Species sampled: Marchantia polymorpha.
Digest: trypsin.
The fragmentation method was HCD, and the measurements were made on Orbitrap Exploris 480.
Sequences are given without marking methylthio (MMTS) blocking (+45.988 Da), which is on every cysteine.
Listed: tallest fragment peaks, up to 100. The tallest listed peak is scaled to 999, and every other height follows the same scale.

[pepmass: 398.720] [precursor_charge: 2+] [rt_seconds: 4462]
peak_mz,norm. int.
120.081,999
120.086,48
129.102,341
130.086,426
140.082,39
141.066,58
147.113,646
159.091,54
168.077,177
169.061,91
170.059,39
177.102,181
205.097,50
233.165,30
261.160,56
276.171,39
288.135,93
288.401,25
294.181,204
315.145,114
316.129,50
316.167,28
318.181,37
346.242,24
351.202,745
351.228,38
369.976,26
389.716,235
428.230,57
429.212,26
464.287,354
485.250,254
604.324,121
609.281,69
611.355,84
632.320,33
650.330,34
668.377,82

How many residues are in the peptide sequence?
The peptide has 7 residues.

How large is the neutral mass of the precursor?
First m/z − 1.00728, then × 2: 795.425 Da.

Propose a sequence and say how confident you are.
QGFLGFK - near certain, 99%

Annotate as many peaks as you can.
[(120.08, "Imm-F"), (351.20, "y3"), (147.11, "y1"), (130.09, "y1-NH3"), (464.29, "y4"), (129.10, "y1-H2O"), (485.25, "b5-H2O"), (389.72, "prec-H2O²⁺"), (294.18, "y2"), (177.10, "GF-CO internal"), (168.08, "b2-H2O"), (315.15, "b3-H2O"), (169.06, "b2-NH3"), (611.36, "y5"), (668.38, "y6"), (428.23, "b4-H2O"), (261.16, "FL internal"), (205.10, "GF internal"), (316.13, "b3-NH3"), (276.17, "y2-H2O"), (318.18, "GFL internal"), (650.33, "b6"), (632.32, "b6-H2O"), (233.17, "FL-CO internal"), (429.21, "b4-NH3")]